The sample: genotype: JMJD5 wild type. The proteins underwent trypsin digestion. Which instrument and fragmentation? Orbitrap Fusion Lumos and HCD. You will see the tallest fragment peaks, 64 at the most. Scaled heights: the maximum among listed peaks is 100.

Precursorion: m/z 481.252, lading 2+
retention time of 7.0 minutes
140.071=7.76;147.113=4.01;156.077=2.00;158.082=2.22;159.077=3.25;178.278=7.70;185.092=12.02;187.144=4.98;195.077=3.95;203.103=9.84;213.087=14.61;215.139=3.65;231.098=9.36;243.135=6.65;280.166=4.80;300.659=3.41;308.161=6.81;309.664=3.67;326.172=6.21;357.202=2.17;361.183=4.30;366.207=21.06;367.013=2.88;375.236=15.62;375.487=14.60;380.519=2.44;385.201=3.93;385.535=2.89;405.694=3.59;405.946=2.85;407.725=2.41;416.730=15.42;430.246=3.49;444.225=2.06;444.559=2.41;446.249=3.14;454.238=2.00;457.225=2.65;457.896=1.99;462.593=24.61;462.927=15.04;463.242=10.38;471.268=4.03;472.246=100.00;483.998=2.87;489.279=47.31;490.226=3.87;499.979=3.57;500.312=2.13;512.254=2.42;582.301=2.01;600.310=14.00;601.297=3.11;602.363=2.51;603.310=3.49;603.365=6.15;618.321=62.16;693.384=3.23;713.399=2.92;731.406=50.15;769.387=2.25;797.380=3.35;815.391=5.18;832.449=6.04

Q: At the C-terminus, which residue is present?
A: K (lysine).

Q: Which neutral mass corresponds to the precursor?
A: In daltons, 960.489, from (m/z − 1.00728) × 2.

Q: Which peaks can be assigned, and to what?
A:
147.113 → y1 +K
489.279 → y4 +GRE
618.321 → y5 +E
309.664 → y5++
731.406 → y6 +L
366.207 → y6++
832.449 → y7 +T
416.730 → y7++
231.098 → b2 +ET
815.391 → b7
471.268 → y4-H2O
600.310 → y5-H2O
601.297 → y5-NH3
300.659 → y5-H2O++
713.399 → y6-H2O
357.202 → y6-H2O++
407.725 → y7-H2O++
213.087 → b2-H2O
326.172 → b3-H2O
797.380 → b7-H2O
203.103 → a2
472.246 → parent-H2O++
187.144 → internal-TL-CO
215.139 → internal-TL
243.135 → internal-LE

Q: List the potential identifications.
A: ETLEGREK 99%